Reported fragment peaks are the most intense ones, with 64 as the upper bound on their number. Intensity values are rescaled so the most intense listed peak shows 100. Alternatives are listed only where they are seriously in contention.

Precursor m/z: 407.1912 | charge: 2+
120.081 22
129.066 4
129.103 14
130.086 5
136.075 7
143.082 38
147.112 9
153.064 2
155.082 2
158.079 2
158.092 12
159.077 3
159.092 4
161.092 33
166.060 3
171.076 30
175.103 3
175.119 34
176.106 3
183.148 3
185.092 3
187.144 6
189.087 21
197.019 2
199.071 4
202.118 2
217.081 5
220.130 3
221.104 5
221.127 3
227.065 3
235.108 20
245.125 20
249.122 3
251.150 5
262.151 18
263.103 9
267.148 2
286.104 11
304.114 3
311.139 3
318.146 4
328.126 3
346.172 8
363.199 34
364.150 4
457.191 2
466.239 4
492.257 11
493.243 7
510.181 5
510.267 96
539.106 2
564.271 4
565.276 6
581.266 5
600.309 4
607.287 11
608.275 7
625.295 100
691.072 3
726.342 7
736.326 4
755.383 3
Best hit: STDFTSR [99%]
Mods: none
Chemical formula: C33H52N10O14
Bonds covered: 6 of 6
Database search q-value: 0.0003
Protein match: ATP-dependent RNA helicase DHX15 (DHX15, O43143)
Protein positions: 677-683
Fragment assignments: 175.119 -> y(1) +R; 262.151 -> y(2) +S; 363.199 -> y(3) +T; 510.267 -> y(4) +F; 625.295 -> y(5) +D; 726.342 -> y(6) +T; 189.087 -> b(2) +ST; 304.114 -> b(3) +D; 158.092 -> y(1)-17; 245.125 -> y(2)-17; 346.172 -> y(3)-17; 492.257 -> y(4)-18; 493.243 -> y(4)-17; 607.287 -> y(5)-18; 171.076 -> b(2)-18; 286.104 -> b(3)-18; 161.092 -> a(2); 199.071 -> internal TD-18; 217.081 -> internal TD; 221.127 -> internal FT-28; 235.108 -> internal DF-28; 249.122 -> internal FT; 263.103 -> internal DF; 364.150 -> internal TDF; 120.081 -> imm. F

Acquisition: Sample: Homo sapiens. Sample details: strain: HEK293T; material: cells; genotype: 3x-FLAG-viperin overexpression; treatment: anti-FLAG pull-down; extract: anti-FLAG immunoprecipitation. The digest was prepared with trypsin. Acquired on Orbitrap Fusion with HCD.